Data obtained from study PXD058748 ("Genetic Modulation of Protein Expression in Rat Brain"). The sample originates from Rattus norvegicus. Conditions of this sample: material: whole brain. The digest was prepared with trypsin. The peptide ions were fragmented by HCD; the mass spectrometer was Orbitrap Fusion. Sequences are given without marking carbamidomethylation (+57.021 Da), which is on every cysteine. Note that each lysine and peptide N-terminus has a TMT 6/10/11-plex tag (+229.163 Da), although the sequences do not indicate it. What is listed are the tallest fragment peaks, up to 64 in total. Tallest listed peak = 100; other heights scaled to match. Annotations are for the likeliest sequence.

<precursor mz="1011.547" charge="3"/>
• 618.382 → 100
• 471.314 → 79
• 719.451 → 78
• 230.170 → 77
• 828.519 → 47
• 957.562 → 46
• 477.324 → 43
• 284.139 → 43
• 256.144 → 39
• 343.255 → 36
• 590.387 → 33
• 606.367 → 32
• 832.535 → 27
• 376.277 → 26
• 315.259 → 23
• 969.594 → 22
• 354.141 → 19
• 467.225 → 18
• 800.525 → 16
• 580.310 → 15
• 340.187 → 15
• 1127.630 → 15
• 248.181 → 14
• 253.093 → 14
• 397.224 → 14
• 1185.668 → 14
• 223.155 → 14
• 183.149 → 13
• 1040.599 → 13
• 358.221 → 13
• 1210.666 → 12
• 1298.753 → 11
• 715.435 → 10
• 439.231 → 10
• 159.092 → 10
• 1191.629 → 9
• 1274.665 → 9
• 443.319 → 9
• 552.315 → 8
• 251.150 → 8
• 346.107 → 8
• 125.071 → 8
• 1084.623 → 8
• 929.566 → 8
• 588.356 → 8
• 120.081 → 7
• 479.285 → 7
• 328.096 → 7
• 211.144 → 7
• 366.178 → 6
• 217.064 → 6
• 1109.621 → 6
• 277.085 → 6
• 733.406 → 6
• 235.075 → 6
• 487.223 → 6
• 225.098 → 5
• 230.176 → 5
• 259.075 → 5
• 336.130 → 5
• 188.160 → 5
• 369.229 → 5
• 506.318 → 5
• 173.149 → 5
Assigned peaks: y(1) +K at 376.277, y(2) +T at 477.324, y(3) +E at 606.367, y(4) +L at 719.451, y(5) +I at 832.535, y(6) +H at 969.594, y(7) +D at 1084.623, y(8) +T at 1185.668, y(9) +L at 1298.753, b(1) +I at 343.255, b(2) +Q at 471.314, b(3) +F at 618.382, b(4) +P at 715.435, b(5) +I at 828.519, b(6) +E at 957.562, b(8) +M(ox)S at 1191.629, y(3)-H2O at 588.356, b(7)-CH4SO at 1040.599, b(8)-CH4SO at 1127.630, b(9)-CH4SO at 1274.665, a(1) at 315.259, a(2) at 443.319, a(3) at 590.387, a(5) at 800.525, a(6) at 929.566, PI-CO internal at 183.149, PI internal at 211.144, M(ox)S-H2O internal at 217.064, HI-CO internal at 223.155, DH-CO internal at 225.098, M(ox)S internal at 235.075, HI internal at 251.150, DH internal at 253.093, PW-CO internal at 256.144, EM(ox)-H2O internal at 259.075, EM(ox) internal at 277.085, PW internal at 284.139, TDH-H2O internal at 336.130, PIE internal at 340.187, TDH internal at 354.141, DHI internal at 366.178, PWI internal at 397.224, LTDH internal at 467.225, PIEM(ox) internal at 487.223, Imm-F at 120.081, Imm-W at 159.092, intact tag at 230.170
First choice: IQFPIEM(ox)SM(ox)PWILTDHILETK (almost certain, 99%)
Matched intensity: 88%; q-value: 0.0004; Measured neutral mass: 3031.619 Da